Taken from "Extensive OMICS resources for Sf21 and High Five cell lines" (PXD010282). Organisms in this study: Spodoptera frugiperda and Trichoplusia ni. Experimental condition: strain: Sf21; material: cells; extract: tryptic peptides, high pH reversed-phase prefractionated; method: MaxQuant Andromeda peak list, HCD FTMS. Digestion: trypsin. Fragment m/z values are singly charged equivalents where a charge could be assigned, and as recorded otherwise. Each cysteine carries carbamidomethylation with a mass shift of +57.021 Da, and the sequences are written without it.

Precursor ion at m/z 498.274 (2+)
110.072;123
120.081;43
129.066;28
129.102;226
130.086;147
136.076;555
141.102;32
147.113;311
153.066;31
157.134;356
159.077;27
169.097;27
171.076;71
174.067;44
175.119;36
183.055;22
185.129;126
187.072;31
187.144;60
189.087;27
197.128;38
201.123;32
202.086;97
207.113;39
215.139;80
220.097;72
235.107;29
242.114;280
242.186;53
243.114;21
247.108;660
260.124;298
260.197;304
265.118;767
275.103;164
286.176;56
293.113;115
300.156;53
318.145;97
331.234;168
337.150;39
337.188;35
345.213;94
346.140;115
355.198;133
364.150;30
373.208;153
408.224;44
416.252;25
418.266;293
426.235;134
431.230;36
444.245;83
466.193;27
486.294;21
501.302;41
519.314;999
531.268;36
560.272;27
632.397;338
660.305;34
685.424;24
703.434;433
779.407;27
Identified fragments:
129.10  y1-H2O
130.09  y1-NH3
136.08  immonium Y
147.11  y1
157.13  AI-CO internal
159.08  SA internal
171.08  TS-H2O internal
185.13  AI internal
187.14  IT-CO internal
189.09  TS internal
197.13  IT-H2O internal
201.12  y4-NH3^2
207.11  YA-CO internal
215.14  IT internal
235.11  YA internal
242.11  TSA-H2O internal
242.19  y2-H2O
260.12  TSA internal
260.20  y2
265.12  a2
275.10  b2-H2O
286.18  AIT internal
293.11  b2
331.23  y3
346.14  b3-H2O
364.15  b3
373.21  AITS internal
418.27  y4
501.30  y5-H2O
519.31  y5
560.27  b5-H2O
632.40  y6
685.42  y7-H2O
703.43  y7
Plausible peptides:
- EYAITSALK - 99%
Modifications: none
Elemental formula: C45H74N10O15
Calculated mass: 994.5335 Da
Explained intensity: 76%
Bond coverage: 7 of 8
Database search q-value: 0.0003